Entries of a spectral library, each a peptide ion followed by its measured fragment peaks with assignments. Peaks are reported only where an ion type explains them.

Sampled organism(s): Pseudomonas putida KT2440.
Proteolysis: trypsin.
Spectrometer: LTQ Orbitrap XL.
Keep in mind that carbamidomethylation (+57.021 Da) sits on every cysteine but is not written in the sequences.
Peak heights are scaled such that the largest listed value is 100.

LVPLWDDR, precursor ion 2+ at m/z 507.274
moz: 72.0813; y: 32; annotation: imm. V
moz: 86.0968; y: 100; annotation: imm. L/I
moz: 175.1187; y: 17; annotation: y1
moz: 183.1485; y: 39; annotation: int(PL-CO)
moz: 185.1640; y: 43; annotation: a2
moz: 211.1432; y: 15; annotation: int(PL)
moz: 213.1597; y: 10; annotation: b2
moz: 290.1448; y: 22; annotation: y2
moz: 401.1971; y: 62; annotation: y6²⁺
moz: 591.2495; y: 39; annotation: y4
moz: 704.3341; y: 14; annotation: y5
moz: 801.3876; y: 36; annotation: y6
Match confidence: confident